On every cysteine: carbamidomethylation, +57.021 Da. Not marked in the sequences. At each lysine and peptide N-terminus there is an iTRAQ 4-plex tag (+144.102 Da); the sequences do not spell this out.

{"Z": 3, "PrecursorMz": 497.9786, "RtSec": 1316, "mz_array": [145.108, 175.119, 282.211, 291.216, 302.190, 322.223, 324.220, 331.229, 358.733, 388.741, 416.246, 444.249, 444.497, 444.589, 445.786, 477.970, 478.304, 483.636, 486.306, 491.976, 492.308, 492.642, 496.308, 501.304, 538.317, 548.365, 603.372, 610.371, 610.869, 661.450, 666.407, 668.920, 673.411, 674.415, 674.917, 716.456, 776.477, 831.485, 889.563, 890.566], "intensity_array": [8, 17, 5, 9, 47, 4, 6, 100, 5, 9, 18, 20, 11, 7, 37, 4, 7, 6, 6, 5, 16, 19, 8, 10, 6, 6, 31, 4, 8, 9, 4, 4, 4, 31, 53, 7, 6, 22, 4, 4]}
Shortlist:
* KADIDLTKR: near certain, 99%
Modifications: only the fixed ones
Formula: C57[13C]9H118N17[15N]3O18
Precursor mass error: -0.4 ppm
Explained intensity: 58%
Protein match: Small ribosomal subunit protein uS13 (RPS18, P62269)
Protein positions: 47-55
Organism: Homo sapiens
Neutral mass: 1490.914 Da
Residues whose order the peaks leave open: A2-D3, T7-K8
Interpreted peaks:
tag ion: 145.108
y1: 175.119
b3++: 302.190
y4-H2O++: 322.223
y4++: 331.229
b4++: 358.733
y5++: 388.741
b5++: 416.246
precursor-H2O+++: 491.976
precursor-NH3+++: 492.308
precursor-NH3+++ iso1: 492.642
y8++: 538.317
y3: 548.365
b3: 603.372
y4: 661.450
b4: 716.456
y5: 776.477
b5: 831.485
y6: 889.563
y6 iso1: 890.566

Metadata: The biological material was derived from Homo sapiens. Experimental condition: strain: HCT116; material: cells; health: colorectal cancer; itraq mix: metastatic clone (116, 117) vs non-metastatic parent clone (114, 115). Protein cleavage by trypsin. Instrument for these spectra: LTQ Orbitrap Velos.